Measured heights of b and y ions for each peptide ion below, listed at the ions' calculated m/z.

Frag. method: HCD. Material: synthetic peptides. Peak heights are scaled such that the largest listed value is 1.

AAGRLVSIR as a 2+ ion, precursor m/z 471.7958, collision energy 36
143.081 0.19 "b2+"
175.119 1.00 "y1+"
288.203 0.04 "y2+"
328.198 0.03 "b7++"
356.204 0.14 "b4+"
375.235 0.26 "y3+"
400.759 0.05 "y7++"
469.288 0.04 "b5+"
474.303 0.37 "y4+"
568.357 0.12 "b6+"
587.388 0.45 "y5+"
655.389 0.44 "b7+"
768.473 0.13 "b8+"

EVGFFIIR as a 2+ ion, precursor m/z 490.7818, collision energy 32
175.119 0.19 "y1+"
229.118 0.07 "b2+"
274.681 0.04 "y4++"
286.140 0.02 "b3+"
288.203 0.26 "y2+"
401.287 0.37 "y3+"
548.355 0.91 "y4+"
695.424 0.10 "y5+"
752.445 1.00 "y6+"
851.514 0.02 "y7+"

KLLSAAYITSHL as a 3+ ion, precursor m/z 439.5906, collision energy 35
132.102 0.68 "y1+"
269.161 1.00 "y2+"
355.270 0.06 "b3+"
356.193 0.41 "y3+"
442.302 0.06 "b4+"
457.241 0.96 "y4+"
513.340 0.29 "b5+"
570.325 0.51 "y5+"
584.377 0.48 "b6+"
593.335 0.07 "b11++"
733.388 0.12 "y6+"
747.440 0.27 "b7+"

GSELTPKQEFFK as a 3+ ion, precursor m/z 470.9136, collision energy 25
145.061 0.25 "b2+"
147.113 0.07 "y1+"
221.128 0.01 "y3++"
274.103 0.06 "b3+"
294.181 0.04 "y2+"
349.679 0.01 "y5++"
387.187 0.02 "b4+"
413.727 0.05 "y6++"
441.250 0.05 "y3+"
462.253 0.66 "y7++"
488.235 0.01 "b5+"
512.777 0.50 "y8++"
569.319 0.44 "y9++"
570.292 0.02 "y4+"
633.840 1.00 "y10++"
677.356 0.05 "y11++"
698.351 0.07 "y5+"
713.383 0.01 "b7+"
826.446 0.03 "y6+"
923.499 0.18 "y7+"
1024.546 0.03 "y8+"

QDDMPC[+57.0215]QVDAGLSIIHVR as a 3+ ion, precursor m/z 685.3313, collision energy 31
175.119 0.30 "y1+"
244.093 0.12 "b2+"
359.120 0.44 "b3+"
362.727 0.12 "y6++"
411.246 0.29 "y3+"
490.160 0.22 "b4+"
524.330 0.43 "y4+"
540.812 0.08 "y10++"
724.446 0.69 "y6+"
734.390 0.12 "y13++"
782.917 1.00 "y14++"
837.531 0.10 "y7+"
894.552 0.47 "y8+"
965.589 0.46 "y9+"
1080.616 0.67 "y10+"
1179.684 0.19 "y11+"

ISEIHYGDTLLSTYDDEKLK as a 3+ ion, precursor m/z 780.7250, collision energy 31
147.113 0.57 "y1+"
201.123 0.33 "b2+"
260.197 0.19 "y2+"
330.166 0.14 "b3+"
388.292 0.14 "y3+"
455.729 0.14 "y7++"
506.253 0.16 "y8++"
508.738 0.20 "b9++"
517.334 0.29 "y4+"
549.769 0.17 "y9++"
565.280 0.11 "b10++"
580.309 0.23 "b5+"
606.311 0.18 "y10++"
632.361 0.27 "y5+"
662.853 0.09 "y11++"
665.338 0.10 "b12++"
743.372 0.28 "b6+"
747.388 0.45 "y6+"
800.394 0.21 "b7+"
910.452 0.65 "y7+"
915.421 0.19 "b8+"
949.463 0.12 "y16++"
1011.499 0.43 "y8+"
1016.468 0.65 "b9+"
1070.526 0.15 "y18++"
1098.531 1.00 "y9+"
1129.552 0.63 "b10+"
1211.615 0.19 "y10+"
1242.636 0.17 "b11+"

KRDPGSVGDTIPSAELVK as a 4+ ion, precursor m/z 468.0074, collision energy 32
147.113 0.10 "y1+"
200.619 0.03 "b3++"
246.181 0.05 "y2+"
277.656 0.01 "b5++"
280.176 0.01 "y5++"
285.203 0.01 "b2+"
321.172 0.02 "b6++"
338.505 0.04 "b10+++"
359.265 0.07 "y3+"
370.706 0.10 "b7++"
372.219 1.00 "y7++"
399.217 0.09 "b8++"
400.230 0.19 "b3+"
456.730 0.57 "b9++"
488.308 0.04 "y4+"
507.254 0.81 "b10++"
554.305 0.03 "b5+"
559.345 0.12 "y5+"
563.796 0.08 "b11++"
612.323 0.01 "b12++"
641.337 0.05 "b6+"
646.377 0.29 "y6+"
658.359 0.01 "y13++"
740.405 0.05 "b7+"
743.430 0.91 "y7+"
797.426 0.04 "b8+"
912.453 0.08 "b9+"
1013.501 0.03 "b10+"